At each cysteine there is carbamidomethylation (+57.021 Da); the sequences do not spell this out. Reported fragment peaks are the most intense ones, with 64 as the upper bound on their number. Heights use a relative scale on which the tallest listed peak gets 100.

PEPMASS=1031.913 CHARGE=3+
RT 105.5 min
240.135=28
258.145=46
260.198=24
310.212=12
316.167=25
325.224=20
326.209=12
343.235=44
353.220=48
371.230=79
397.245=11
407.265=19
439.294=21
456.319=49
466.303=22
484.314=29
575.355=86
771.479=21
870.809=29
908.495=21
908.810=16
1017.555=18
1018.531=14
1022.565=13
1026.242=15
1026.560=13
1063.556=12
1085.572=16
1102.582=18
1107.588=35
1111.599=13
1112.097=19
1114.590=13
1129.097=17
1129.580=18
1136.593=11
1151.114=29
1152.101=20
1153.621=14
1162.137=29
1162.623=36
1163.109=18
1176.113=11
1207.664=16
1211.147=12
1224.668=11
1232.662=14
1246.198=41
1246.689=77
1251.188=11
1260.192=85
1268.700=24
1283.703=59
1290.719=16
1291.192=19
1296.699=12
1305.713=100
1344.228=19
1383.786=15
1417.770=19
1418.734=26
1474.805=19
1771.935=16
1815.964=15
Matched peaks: 260.198 [y2 +LK]; 407.265 [y3 +F]; 575.355 [y5 +PA]; 771.479 [y7 +PV]; 1815.964 [y17]; 908.495 [y17++]; 1107.588 [y21++]; 1151.114 [y22++ +S]; 1207.664 [y23++ +L]; 1305.713 [y25++ +PV]; 258.145 [b3 +LGS]; 371.230 [b4 +L]; 484.314 [b5 +L]; 1296.699 [y25-H2O++]; 240.135 [b3-H2O]; 353.220 [b4-H2O]; 466.303 [b5-H2O]; 343.235 [a4]; 456.319 [a5]; 1026.242 [parent-NH3+++]; 310.212 [LPV internal]; 316.167 [PAF internal]; 397.245 [PVLS internal]
Leading candidate: LGSLLPVLSPTSLPSPLPATLETPVPAFLK, carrying a calcium ion in place of two protons (+37.947 Da) at an undetermined site
Assignment confidence: uncertain
Precursor neutral mass: 3092.717 Da

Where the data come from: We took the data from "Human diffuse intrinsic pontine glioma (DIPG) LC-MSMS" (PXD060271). Species of origin: Homo sapiens. Sample details: material: cells; extract: anti-Flag immunoprecipitation. Proteins were cut into peptides with trypsin. Setup: Q Exactive HF, HCD.